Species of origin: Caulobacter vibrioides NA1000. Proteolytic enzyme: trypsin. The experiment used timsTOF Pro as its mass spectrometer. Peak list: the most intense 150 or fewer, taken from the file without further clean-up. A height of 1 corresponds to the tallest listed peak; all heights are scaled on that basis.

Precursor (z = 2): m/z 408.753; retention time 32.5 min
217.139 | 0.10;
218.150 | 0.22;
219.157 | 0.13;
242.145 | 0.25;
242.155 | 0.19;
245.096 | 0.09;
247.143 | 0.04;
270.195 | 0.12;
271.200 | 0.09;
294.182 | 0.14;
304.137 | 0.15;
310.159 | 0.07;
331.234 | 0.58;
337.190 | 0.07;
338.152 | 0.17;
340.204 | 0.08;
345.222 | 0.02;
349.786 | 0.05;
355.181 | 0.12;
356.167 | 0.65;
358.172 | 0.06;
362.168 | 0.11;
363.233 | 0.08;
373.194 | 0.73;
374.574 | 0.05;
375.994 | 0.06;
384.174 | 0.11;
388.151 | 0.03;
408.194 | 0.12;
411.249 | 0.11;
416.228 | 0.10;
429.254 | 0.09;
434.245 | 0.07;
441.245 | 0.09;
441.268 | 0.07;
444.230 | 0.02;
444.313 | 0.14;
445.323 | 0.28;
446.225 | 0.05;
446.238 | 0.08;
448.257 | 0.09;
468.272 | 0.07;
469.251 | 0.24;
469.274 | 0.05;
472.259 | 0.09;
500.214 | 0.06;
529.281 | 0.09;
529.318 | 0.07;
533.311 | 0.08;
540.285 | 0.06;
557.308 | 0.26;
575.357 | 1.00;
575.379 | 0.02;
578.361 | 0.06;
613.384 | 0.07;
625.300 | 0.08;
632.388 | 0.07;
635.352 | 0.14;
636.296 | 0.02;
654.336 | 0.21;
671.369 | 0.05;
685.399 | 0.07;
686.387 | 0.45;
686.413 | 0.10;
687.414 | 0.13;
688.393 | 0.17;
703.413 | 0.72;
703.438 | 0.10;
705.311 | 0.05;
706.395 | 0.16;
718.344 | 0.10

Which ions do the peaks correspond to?
y2+ +AK (218.15), y3+ +L (331.23), y4+ +L (444.31), y5+ +M (575.36), y6+ +Q (703.41), b2+ +LQ (242.16), b3+ +M (373.19), y6-NH3+ (686.39), b3-H2O+ (355.18), b3-NH3+ (356.17), b4-H2O+ (468.27), b4-NH3+ (469.25), internal MLLA (429.25)

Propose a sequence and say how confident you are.
LQMLLAK
Confidence: firm, 98%
Close rivals: -

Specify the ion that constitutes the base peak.
m/z 575.357 represents y5+, namely the last 5 residues (MLLAK), charge 1+.

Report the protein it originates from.
DUF885 domain-containing protein (CCNA_03382, A0A0H3CCY9), residues 83 to 89.